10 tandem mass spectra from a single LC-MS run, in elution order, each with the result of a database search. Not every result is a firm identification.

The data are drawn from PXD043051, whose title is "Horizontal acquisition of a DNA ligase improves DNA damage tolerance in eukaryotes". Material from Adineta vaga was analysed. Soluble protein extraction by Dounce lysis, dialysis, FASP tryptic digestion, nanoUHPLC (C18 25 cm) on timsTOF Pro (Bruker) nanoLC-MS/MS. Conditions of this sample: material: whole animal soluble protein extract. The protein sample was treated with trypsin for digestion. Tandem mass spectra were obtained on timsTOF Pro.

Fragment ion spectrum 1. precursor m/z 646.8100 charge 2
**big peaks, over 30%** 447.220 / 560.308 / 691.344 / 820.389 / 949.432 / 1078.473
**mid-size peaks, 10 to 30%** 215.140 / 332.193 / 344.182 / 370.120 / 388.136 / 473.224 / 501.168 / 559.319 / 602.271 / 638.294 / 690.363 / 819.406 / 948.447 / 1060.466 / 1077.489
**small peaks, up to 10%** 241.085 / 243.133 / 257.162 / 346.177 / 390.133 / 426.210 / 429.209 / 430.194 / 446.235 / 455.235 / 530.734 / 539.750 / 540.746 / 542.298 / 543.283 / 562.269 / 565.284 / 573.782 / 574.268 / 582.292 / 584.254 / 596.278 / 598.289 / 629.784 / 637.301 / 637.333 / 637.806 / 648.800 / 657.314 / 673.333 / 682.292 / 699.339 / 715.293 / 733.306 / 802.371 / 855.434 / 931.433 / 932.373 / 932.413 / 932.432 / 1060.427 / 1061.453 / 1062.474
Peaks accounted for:
| m/z | ion |
|---|---|
| 332.193 | y3 +GQK |
| 447.220 | y4 +N[Deamidated] |
| 560.308 | y5 +L |
| 691.344 | y6 +M |
| 346.177 | y6^2+ |
| 820.389 | y7 +E |
| 949.432 | y8 +E |
| 1078.473 | y9 +E |
| 596.278 | y10^2+ +L |
| 215.140 | b2 +TL |
| 344.182 | b3 +E |
| 473.224 | b4 +E |
| 602.271 | b5 +E |
| 733.306 | b6 +M |
| 257.162 | y2-H2O |
| 429.209 | y4-H2O |
| 430.194 | y4-NH3 |
| 543.283 | y5-NH3 |
| 802.371 | y7-H2O |
| 931.433 | y8-H2O |
| 932.413 | y8-NH3 |
| 1060.466 | y9-H2O |
| 1061.453 | y9-NH3 |
| 530.734 | y9-H2O^2+ |
| 584.254 | b5-H2O |
| 715.293 | b6-H2O |
| 637.806 | p-H2O^2+ |
| 638.294 | p-NH3^2+ |
| 243.133 | int(LE) |
| 388.136 | int(EEE) |
| 390.133 | int(EEM) |
| 932.432 | y8-H2O isotope |
Sequences that fit:
#1 TLEEEMLN[Deamidated]GQK: 98%

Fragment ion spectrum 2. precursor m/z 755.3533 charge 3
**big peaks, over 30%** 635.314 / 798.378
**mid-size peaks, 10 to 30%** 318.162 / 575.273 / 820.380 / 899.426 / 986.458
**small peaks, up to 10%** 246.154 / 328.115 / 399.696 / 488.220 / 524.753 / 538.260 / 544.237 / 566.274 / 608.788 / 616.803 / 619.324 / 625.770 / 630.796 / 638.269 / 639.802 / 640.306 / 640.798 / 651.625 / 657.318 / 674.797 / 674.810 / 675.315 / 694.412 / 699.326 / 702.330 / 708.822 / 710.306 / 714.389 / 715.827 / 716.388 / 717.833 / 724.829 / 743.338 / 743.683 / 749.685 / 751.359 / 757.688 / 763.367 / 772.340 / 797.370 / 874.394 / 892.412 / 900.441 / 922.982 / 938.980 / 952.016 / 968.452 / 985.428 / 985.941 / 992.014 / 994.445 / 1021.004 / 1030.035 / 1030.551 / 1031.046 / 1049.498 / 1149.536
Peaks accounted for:
| m/z | ion |
|---|---|
| 246.154 | y2 +AR |
| 538.260 | y4 +YE |
| 635.314 | y5 +P |
| 318.162 | y5^2+ |
| 798.378 | y6 +Y |
| 399.696 | y6^2+ |
| 899.426 | y7 +T |
| 986.458 | y8 +S |
| 608.788 | y10^2+ +TE |
| 751.359 | y13^2+ +GID |
| 994.445 | y17^2+ |
| 763.367 | b6 |
| 820.380 | b7 +G |
| 524.753 | b9^2+ +ID |
| 1149.536 | b10 +T |
| 575.273 | b10^2+ |
| 639.802 | b11^2+ +E |
| 968.452 | y8-H2O |
| 985.428 | y17-H2O^2+ |
| 985.941 | y17-NH3^2+ |
| 566.274 | b10-H2O^2+ |
| 630.796 | b11-H2O^2+ |
| 674.797 | b12-NH3^2+ |
| 724.829 | b13-H2O^2+ |
| 749.685 | p-NH3^3+ |
Sequences that fit:
#1 YIKENS[Formyl]GIDTESTYPYEAR: 70%
#2 [Formyl]-YIKENSGIDTESTYPYEAR: 10%
#3 YIK[Formyl]ENSGIDTESTYPYEAR: 5%
#4 YIK[Formyl]ENSGLDTESTYPYEAR: 5%

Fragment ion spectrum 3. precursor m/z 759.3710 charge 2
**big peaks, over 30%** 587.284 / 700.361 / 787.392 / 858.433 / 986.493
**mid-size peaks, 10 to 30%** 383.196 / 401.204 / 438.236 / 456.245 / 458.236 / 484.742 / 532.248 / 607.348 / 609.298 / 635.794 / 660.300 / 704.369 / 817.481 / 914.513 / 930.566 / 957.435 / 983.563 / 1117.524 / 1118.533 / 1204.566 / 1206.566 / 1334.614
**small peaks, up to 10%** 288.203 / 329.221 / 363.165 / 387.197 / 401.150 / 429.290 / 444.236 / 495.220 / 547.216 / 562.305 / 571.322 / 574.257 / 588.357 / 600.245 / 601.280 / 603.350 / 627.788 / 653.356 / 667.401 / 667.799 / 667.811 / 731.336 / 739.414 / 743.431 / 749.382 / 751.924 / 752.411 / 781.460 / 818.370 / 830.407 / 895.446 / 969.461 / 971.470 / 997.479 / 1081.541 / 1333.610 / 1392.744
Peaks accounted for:
| m/z | ion |
|---|---|
| 387.197 | y3 +ET[Dehydrated]R |
| 458.236 | y4 +A |
| 587.284 | y5 +E |
| 700.361 | y6 +L |
| 787.392 | y7 +S |
| 858.433 | y8 +A |
| 986.493 | y9 +Q |
| 1117.524 | y10 +M |
| 1204.566 | y11 +S |
| 1333.610 | y12 +E |
| 401.204 | b4 |
| 532.248 | b5 +M |
| 660.300 | b6 +Q |
| 731.336 | b7 +A |
| 818.370 | b8 +S |
| 969.461 | y9-NH3 |
| 484.742 | y9-H2O^2+ |
| 383.196 | b4-H2O |
Sequences that fit:
#1 ALESMQASLEAET[Dehydrated]R: 60%
#2 ALESMQASLEAE[Dehydrated]TR: 30%

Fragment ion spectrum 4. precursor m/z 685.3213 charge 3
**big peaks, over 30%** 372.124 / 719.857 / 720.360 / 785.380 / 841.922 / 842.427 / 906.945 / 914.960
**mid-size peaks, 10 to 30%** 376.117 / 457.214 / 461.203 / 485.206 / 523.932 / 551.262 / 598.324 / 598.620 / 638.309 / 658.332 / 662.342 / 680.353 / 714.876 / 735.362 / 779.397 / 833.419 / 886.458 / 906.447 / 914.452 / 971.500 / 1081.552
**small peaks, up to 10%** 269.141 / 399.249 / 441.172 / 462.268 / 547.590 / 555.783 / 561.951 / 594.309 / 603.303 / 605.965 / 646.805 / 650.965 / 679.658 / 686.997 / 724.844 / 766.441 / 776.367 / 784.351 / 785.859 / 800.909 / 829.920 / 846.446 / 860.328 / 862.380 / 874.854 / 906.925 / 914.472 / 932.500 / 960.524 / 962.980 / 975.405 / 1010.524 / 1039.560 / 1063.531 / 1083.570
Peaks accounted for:
| m/z | ion |
|---|---|
| 766.441 | y6 |
| 1010.524 | y8 +ED |
| 1081.552 | y9 +A |
| 662.342 | y11^2+ +EI |
| 719.857 | y12^2+ +D |
| 785.380 | y13^2+ +M |
| 841.922 | y14^2+ +L |
| 906.447 | y15^2+ +E |
| 372.124 | b3 +C[Pyro-carbamidomethyl]VE |
| 485.206 | b4 +L |
| 860.328 | b7 +MDE |
| 1063.531 | y9-H2O |
| 776.367 | y13-H2O^2+ |
| 833.419 | y14-NH3^2+ |
| 457.214 | a4 |
| 679.658 | p-NH3^3+ |
| 376.117 | int(MDE) |
| 842.427 | y14^2+ isotope |
| 906.945 | y15^2+ isotope |
Sequences that fit:
#1 C[Pyro-carbamidomethyl]VELMDEIAEDKESFKK: 75%
#2 anything else: 25%

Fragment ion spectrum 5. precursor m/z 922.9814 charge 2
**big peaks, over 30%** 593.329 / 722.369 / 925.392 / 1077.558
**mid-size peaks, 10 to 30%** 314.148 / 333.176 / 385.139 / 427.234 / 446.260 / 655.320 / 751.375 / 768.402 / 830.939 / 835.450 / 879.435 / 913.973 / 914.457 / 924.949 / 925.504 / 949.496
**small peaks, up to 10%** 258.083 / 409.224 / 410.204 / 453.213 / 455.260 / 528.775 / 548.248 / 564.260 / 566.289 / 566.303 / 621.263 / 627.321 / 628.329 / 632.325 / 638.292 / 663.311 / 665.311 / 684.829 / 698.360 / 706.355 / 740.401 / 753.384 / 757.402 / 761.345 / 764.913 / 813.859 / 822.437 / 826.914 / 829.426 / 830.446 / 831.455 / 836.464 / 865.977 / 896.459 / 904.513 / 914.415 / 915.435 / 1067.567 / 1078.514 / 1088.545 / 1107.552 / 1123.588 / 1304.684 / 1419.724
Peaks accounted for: no assignments
Sequences that fit: unassigned

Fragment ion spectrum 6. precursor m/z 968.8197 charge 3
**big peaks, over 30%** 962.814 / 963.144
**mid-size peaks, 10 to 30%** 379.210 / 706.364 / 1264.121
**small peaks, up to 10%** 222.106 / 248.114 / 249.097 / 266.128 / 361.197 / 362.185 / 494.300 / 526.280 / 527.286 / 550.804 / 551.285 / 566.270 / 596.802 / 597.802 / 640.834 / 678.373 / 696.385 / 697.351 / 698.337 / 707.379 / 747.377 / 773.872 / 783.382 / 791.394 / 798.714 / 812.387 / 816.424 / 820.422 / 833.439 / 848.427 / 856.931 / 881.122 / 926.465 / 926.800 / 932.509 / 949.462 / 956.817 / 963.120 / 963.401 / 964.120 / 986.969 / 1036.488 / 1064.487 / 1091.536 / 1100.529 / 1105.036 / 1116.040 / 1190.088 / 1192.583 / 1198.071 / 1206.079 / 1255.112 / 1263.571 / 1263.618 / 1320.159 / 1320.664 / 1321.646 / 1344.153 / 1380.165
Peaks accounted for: no assignments
Sequences that fit: unknown

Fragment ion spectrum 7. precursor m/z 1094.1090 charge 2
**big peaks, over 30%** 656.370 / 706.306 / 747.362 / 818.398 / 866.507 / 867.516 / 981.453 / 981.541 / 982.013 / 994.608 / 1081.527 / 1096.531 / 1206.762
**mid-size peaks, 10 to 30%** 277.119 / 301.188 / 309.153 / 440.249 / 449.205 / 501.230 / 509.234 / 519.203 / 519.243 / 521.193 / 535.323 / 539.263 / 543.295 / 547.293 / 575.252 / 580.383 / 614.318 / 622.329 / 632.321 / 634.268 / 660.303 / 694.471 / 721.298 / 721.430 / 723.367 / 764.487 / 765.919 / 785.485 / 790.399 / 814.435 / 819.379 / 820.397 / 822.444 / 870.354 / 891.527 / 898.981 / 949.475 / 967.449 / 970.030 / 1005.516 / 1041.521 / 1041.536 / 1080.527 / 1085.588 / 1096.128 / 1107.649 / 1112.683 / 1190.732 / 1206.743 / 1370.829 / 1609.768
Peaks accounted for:
| m/z | ion |
|---|---|
| 301.188 | y3 +PGK |
| 543.295 | y5 +QN |
| 656.370 | y6 +I |
| 866.507 | y8 +PL |
| 994.608 | y9 +K |
| 1206.762 | y11 +VI |
| 632.321 | b5 |
| 747.362 | b6 +D |
| 818.398 | b7 +A |
| 981.453 | b8 +Y |
| 1080.527 | b9 +V |
| 898.981 | y16-NH3^2+ |
| 614.318 | b5-H2O |
| 790.399 | a7 |
| 1085.588 | p-NH3^2+ |
| 449.205 | int(DAYV) |
| 521.193 | int(FEED) |
Sequences that fit:
#1 LLFEEDAYVIKPLIQNPGK: 99%

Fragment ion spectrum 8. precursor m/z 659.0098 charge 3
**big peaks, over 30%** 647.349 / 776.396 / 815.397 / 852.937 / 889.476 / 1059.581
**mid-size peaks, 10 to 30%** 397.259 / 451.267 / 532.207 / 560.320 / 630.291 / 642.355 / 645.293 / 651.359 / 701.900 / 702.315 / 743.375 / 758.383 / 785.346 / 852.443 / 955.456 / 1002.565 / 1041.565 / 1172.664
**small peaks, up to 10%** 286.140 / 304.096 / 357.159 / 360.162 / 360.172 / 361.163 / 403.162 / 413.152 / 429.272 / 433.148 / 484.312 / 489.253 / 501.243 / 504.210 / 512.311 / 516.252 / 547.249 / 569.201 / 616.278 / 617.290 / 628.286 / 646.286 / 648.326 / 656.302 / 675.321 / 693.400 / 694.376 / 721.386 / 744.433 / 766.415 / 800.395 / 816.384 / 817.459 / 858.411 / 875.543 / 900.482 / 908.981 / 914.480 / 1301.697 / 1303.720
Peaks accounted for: no assignments
Sequences that fit: unknown

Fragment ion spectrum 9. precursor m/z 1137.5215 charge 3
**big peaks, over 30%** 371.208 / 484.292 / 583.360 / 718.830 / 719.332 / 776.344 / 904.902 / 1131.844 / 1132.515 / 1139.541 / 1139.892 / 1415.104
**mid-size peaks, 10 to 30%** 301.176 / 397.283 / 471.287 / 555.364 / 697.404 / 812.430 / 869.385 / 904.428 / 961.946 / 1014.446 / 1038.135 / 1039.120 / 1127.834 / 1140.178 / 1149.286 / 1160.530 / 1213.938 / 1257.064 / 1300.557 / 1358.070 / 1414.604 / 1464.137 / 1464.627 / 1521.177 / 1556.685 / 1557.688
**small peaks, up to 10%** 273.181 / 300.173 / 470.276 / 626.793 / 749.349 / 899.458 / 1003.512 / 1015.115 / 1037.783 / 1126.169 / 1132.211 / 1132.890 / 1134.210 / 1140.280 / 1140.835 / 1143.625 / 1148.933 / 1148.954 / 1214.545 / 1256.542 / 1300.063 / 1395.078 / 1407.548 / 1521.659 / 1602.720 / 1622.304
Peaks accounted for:
| m/z | ion |
|---|---|
| 904.428 | y7 |
| 626.793 | y11^2+ |
| 718.830 | y13^2+ +PS |
| 776.344 | y14^2+ +D |
| 869.385 | y15^2+ +W |
| 904.902 | y16^2+ +A |
| 1132.515 | y20^2+ |
| 1300.063 | y23^2+ +PSC[Trioxidation] |
| 1414.604 | y25^2+ +ND |
| 1464.137 | y26^2+ +V |
| 300.173 | b2 +LW |
| 371.208 | b3 +A |
| 484.292 | b4 +L |
| 583.360 | b5 +V |
| 697.404 | b6 +N |
| 812.430 | b7 +D |
| 555.364 | a5 |
| 1131.844 | p-NH3^3+ |
| 470.276 | int(WALV) |
| 719.332 | y13^2+ isotope |
| 1300.557 | y23^2+ isotope |
| 1464.627 | y26^2+ isotope |
Sequences that fit:
#1 LWALVNDPSC[Trioxidation]NDLIAWDPSGGSFHVYDQSR: 35%
#2 anything else: 65%

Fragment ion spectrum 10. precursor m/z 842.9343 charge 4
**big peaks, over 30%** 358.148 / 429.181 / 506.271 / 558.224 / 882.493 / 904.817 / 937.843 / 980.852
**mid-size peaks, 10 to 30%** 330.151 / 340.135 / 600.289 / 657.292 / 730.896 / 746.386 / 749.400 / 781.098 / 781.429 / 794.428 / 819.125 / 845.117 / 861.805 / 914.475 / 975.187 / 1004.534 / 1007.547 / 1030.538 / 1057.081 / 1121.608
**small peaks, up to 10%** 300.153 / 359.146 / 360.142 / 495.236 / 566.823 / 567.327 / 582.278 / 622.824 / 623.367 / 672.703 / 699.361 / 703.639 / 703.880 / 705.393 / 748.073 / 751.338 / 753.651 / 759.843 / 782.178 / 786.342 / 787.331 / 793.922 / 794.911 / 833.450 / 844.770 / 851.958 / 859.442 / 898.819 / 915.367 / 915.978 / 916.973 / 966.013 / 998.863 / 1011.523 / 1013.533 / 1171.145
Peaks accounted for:
| m/z | ion |
|---|---|
| 882.493 | y7 |
| 566.823 | y9^2+ +HI |
| 623.367 | y10^2+ +I |
| 793.922 | y13^2+ +PDE |
| 1007.547 | y17^2+ |
| 1057.081 | y18^2+ +V |
| 1121.608 | y19^2+ +E |
| 748.073 | y19^3+ |
| 1171.145 | y20^2+ +V |
| 781.098 | y20^3+ |
| 861.805 | y22^3+ +EI |
| 904.817 | y23^3+ +E |
| 937.843 | y24^3+ +V |
| 980.852 | y25^3+ +E |
| 1004.534 | y26^3+ +A |
| 753.651 | y26^4+ |
| 358.148 | b3 +C[Pyro-carbamidomethyl]TI |
| 429.181 | b4 +A |
| 558.224 | b5 +E |
| 657.292 | b6 +V |
| 786.342 | b7 +E |
| 915.367 | b8 +E |
| 340.135 | b3-H2O |
| 330.151 | a3 |
| 567.327 | y9^2+ isotope |
| 781.429 | y20^3+ isotope |
Sequences that fit:
#1 C[Pyro-carbamidomethyl]TIAEVEEIVEVGELKPDEIHIPNIFVHR: 70%
#2 anything else: 30%